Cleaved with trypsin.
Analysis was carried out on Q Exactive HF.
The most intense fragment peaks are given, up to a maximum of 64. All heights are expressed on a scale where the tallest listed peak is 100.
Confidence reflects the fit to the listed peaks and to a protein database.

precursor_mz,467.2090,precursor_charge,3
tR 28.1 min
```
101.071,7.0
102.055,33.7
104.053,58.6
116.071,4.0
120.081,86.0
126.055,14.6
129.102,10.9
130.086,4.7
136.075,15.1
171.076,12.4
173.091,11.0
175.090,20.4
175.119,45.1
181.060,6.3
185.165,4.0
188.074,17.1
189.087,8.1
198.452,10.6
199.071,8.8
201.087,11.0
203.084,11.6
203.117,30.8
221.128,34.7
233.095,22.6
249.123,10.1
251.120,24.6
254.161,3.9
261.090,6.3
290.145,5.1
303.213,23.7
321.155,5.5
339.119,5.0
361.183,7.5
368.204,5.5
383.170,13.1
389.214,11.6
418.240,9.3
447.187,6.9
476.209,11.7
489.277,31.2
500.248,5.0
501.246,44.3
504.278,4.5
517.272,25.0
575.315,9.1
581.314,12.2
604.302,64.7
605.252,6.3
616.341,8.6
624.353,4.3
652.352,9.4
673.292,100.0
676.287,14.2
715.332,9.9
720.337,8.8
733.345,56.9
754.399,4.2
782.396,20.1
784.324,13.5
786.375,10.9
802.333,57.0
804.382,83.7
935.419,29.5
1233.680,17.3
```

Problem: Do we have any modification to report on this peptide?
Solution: No, nothing to report.

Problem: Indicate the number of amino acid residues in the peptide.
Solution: The peptide has 12 residues.

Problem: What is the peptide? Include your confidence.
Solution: ESTFMAEDADRK 99%

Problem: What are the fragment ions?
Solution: a1 (102.055), immonium M (104.053), immonium F (120.081), y1-18 (129.102), y1-17 (130.086), int. AE-28 (173.091), int. MA-28 (175.090), a2 (189.087), b2-18 (199.071), int. AE (201.087), int. MA (203.084), int. TF-28 (221.128), int. TF (249.123), y2 (303.213), y3 (418.240), b4-18 (447.187), y4 (489.277), y5 (604.302), y6-18 (715.332), y6 (733.345), y7-18 (786.375), y7 (804.382), y8 (935.419)

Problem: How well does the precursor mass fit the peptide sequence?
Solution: A theoretical m/z of 467.2101 puts the error at -2.4 ppm.